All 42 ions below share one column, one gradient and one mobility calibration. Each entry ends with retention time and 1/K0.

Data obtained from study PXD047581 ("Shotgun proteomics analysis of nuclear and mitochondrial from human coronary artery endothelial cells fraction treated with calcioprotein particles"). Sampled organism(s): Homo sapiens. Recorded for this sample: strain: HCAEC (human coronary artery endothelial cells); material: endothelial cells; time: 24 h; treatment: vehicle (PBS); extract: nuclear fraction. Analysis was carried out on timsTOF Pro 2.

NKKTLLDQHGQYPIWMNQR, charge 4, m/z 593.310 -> 1/K0 0.848, RT 23.1 min
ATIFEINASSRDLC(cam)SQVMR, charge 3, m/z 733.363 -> 1/K0 0.975, RT 35.8 min
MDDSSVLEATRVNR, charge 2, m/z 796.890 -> 1/K0 1.074, RT 20.4 min
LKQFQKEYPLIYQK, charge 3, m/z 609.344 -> 1/K0 0.900, RT 9.2 min
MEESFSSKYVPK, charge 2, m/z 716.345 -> 1/K0 1.001, RT 17.0 min
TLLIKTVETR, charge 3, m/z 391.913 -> 1/K0 0.759, RT 17.6 min
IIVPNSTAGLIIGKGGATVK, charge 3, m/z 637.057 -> 1/K0 0.956, RT 34.3 min
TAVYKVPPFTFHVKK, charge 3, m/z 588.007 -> 1/K0 0.894, RT 23.2 min
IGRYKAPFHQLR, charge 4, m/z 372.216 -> 1/K0 0.726, RT 10.9 min
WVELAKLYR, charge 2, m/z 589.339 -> 1/K0 0.934, RT 28.6 min
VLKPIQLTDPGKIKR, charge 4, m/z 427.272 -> 1/K0 0.764, RT 17.7 min
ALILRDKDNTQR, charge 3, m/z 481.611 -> 1/K0 0.770, RT 8.5 min
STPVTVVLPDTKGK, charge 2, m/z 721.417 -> 1/K0 1.034, RT 21.7 min
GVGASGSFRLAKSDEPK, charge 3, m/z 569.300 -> 1/K0 0.882, RT 12.4 min
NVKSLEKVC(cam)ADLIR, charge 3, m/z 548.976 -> 1/K0 0.882, RT 22.2 min
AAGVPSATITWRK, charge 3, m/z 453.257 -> 1/K0 0.817, RT 19.4 min
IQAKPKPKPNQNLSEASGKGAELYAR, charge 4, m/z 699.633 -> 1/K0 0.998, RT 11.6 min
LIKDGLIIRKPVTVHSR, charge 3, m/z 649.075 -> 1/K0 0.910, RT 15.3 min
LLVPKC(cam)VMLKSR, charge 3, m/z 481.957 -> 1/K0 0.808, RT 21.1 min
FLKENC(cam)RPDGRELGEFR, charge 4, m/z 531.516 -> 1/K0 0.861, RT 17.3 min
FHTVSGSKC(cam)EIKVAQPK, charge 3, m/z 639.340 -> 1/K0 0.941, RT 10.8 min
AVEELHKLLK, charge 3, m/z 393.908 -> 1/K0 0.700, RT 15.5 min
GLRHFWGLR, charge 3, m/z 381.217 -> 1/K0 0.753, RT 17.9 min
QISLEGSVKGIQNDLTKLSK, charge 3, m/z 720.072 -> 1/K0 0.985, RT 38.3 min
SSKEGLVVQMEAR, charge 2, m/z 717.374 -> 1/K0 0.980, RT 15.9 min
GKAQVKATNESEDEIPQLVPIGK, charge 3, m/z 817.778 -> 1/K0 0.944, RT 27.6 min
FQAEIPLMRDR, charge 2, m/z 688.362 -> 1/K0 0.981, RT 28.6 min
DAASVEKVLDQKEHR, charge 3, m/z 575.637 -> 1/K0 0.856, RT 13.7 min
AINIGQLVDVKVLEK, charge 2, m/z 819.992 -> 1/K0 1.133, RT 42.7 min
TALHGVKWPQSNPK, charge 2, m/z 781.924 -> 1/K0 1.043, RT 13.2 min
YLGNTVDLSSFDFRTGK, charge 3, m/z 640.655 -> 1/K0 0.884, RT 37.9 min
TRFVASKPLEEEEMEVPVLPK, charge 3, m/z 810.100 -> 1/K0 0.986, RT 34.0 min
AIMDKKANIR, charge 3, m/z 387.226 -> 1/K0 0.744, RT 8.0 min
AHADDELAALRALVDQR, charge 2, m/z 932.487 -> 1/K0 1.170, RT 38.8 min
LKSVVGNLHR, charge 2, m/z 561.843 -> 1/K0 0.913, RT 9.5 min
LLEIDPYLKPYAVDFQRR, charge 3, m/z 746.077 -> 1/K0 1.003, RT 41.4 min
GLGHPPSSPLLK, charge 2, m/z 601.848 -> 1/K0 0.914, RT 17.9 min
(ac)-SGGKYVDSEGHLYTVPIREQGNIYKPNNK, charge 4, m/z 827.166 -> 1/K0 1.036, RT 25.0 min
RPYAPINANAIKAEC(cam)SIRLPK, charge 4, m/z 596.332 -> 1/K0 0.932, RT 26.5 min
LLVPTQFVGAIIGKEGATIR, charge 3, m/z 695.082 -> 1/K0 0.990, RT 49.1 min
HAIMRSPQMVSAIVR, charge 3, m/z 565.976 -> 1/K0 0.875, RT 21.5 min
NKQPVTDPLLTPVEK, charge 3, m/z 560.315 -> 1/K0 0.766, RT 24.7 min